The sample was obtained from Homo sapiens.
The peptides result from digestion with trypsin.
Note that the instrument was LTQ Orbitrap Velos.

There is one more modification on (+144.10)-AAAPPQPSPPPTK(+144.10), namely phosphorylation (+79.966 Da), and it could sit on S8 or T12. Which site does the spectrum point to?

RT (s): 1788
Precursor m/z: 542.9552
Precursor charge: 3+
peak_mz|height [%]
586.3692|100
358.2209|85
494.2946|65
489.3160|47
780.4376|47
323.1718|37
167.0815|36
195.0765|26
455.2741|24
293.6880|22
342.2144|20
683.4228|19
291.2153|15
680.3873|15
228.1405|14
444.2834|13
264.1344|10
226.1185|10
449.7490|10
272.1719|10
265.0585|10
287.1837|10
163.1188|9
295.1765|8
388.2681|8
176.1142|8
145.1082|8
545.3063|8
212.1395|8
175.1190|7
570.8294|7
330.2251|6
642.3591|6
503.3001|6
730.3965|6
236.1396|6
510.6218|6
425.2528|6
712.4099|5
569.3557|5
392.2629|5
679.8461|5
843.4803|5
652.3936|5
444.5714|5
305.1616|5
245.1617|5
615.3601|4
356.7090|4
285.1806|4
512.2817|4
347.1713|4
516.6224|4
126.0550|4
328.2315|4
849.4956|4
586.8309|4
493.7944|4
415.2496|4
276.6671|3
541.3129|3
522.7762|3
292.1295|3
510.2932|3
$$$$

ion(s): y4²⁺ at 293.6880, y3 at 489.3160 and y4 at 586.3692 | fits: S8 | does not fit: T12. The site is S8, and the peptide is written (+144.10)-AAAPPQPS(+79.97)PPPTK(+144.10).

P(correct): 0.99
Fragment annotation: y4 586.3692, b3 358.2209, y3 489.3160, internal PPQ 323.1718, b4 455.2741, y4²⁺ 293.6880, y5²⁺ 342.2144, y5 683.4228, y1 291.2153, b6 680.3873, internal PQ 226.1185, internal PS(+79.97) 265.0585, b2 287.1837, intact tag 145.1082, a3 330.2251, y7-H3PO4²⁺ 425.2528, y2 392.2629, a6 652.3936, y3²⁺ 245.1617, y7-H3PO4 849.4956, parent-H3PO4³⁺ 510.2932